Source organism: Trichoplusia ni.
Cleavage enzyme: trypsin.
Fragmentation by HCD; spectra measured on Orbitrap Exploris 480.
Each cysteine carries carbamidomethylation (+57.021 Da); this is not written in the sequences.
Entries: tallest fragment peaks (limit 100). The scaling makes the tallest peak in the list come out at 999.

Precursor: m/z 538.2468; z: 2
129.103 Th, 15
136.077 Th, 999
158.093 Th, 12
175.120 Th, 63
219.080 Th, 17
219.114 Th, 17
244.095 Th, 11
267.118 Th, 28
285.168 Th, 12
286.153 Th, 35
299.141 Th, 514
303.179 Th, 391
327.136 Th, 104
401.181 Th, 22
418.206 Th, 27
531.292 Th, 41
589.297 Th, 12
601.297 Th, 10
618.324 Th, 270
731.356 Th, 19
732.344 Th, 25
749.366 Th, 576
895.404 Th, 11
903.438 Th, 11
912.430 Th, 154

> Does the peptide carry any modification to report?
No, nothing to report.

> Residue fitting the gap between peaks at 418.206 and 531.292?
gap=113.086; residue=leucine or isoleucine (L/I); residue mass=113.084

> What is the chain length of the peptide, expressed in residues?
Residues: 8.

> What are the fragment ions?
175.120 y1
303.179 y2
418.206 y3
531.292 y4
618.324 y5
749.366 y6
912.430 y7
327.136 b2
158.093 y1-NH3
285.168 y2-H2O
286.153 y2-NH3
401.181 y3-NH3
601.297 y5-NH3
731.356 y6-H2O
732.344 y6-NH3
895.404 y7-NH3
299.141 a2
219.080 internal MS
244.095 internal DQ
136.077 imm Y

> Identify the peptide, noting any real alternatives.
* YYMSLDQR, 0.99

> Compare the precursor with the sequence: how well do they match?
Compared with the calculated m/z (538.2475), the error amounts to -1.3 ppm.

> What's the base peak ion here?
Peak m/z 136.077 -> imm Y: the immonium ion of tyrosine.